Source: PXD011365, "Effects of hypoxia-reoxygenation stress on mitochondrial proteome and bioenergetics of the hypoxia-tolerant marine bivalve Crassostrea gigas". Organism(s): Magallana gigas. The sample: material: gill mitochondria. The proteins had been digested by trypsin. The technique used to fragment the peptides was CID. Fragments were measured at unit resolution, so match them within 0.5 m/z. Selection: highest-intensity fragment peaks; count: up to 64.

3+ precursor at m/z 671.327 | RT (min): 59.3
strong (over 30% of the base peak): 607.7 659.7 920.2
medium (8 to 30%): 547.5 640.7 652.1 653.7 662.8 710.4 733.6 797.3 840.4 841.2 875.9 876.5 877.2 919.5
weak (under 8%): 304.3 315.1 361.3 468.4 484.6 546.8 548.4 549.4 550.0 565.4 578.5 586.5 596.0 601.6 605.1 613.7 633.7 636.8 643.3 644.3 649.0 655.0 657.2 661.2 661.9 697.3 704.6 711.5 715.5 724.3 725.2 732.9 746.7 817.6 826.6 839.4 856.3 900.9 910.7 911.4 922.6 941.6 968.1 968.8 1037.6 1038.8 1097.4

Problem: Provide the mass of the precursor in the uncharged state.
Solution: With 1.00728 as the proton mass, (m/z − 1.00728) × 3 = 2010.959 Da.

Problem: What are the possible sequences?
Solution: SSSASELAALQKEYGEWR (confidence 99%)

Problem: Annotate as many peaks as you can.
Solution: y2 = 361.3; y4 = 547.5; y5 = 710.4; y6 = 839.4; y9(2+) = 605.1; y10(2+) = 640.7; y13(2+) = 797.3; y14(2+) = 840.4; y15(2+) = 875.9; b13(2+) = 652.1; b16(2+) = 826.6; y16-H2O(3+) = 607.7; b8-H2O = 715.5; b14(2+) or b8 = 733.6; b17(2+) or y16(2+) = 919.5; y5 isotope = 711.5

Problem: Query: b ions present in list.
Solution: b13 and b16.

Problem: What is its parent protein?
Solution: DUF885 domain-containing protein (A0A8W8ITS4), residues 22 to 39.

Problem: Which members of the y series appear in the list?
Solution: y2, y4, y5, y6, y9, y10, y13, y14 and y15.